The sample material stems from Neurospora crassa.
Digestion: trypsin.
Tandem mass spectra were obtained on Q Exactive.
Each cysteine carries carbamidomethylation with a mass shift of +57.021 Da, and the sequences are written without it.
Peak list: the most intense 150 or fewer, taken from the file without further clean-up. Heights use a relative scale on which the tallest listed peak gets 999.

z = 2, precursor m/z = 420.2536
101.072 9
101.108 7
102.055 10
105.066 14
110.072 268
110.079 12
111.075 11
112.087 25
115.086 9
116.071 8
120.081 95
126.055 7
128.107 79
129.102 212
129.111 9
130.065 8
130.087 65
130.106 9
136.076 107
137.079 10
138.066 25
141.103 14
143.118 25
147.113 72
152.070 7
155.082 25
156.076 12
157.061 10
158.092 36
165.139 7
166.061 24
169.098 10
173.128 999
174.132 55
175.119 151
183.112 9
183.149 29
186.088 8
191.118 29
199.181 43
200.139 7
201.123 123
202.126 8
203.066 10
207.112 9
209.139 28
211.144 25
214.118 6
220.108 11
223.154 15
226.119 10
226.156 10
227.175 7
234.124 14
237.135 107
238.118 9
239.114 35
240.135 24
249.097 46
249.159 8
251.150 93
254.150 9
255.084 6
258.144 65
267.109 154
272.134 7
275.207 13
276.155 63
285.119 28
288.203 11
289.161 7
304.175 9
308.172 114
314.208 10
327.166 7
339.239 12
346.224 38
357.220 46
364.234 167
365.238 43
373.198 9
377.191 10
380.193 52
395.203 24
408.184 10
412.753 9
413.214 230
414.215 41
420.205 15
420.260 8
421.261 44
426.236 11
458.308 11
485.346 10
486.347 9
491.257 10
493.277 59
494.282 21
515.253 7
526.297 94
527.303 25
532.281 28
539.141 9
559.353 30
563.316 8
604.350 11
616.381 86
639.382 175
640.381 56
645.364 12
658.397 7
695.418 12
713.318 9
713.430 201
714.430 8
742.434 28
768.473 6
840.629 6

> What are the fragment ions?
101.108 -> immonium K, 102.055 -> immonium E, 110.072 -> immonium H, 111.075 -> immonium H+i, 129.102 -> y1-H2O, 130.087 -> y1-NH3, 147.113 -> y1, 173.128 -> a2, 174.132 -> a2+i, 183.112 -> b2-H2O, 199.181 -> internal IL-CO, 201.123 -> b2, 202.126 -> b2+i, 223.154 -> internal LH-CO, 227.175 -> internal IL, 239.114 -> internal HE-CO, 249.097 -> internal HE-H2O, 251.150 -> internal LH, 258.144 -> y2-H2O, 267.109 -> internal HE, 276.155 -> y2, 314.208 -> b3, 364.234 -> internal LLH, 365.238 -> internal LLH+i, 380.193 -> internal LHE, 395.203 -> y3-H2O, 413.214 -> y3, 414.215 -> y3+i, 493.277 -> internal LLHE, 494.282 -> internal LLHE+i, 526.297 -> y4, 527.303 -> y4+i, 639.382 -> y5, 640.381 -> y5+i

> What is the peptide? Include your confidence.
SILLHEK, probability 99%

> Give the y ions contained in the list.
y1, y2, y3, y4 and y5.

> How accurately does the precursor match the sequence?
Referenced to the computed m/z of 420.2529, the error is +1.7 ppm.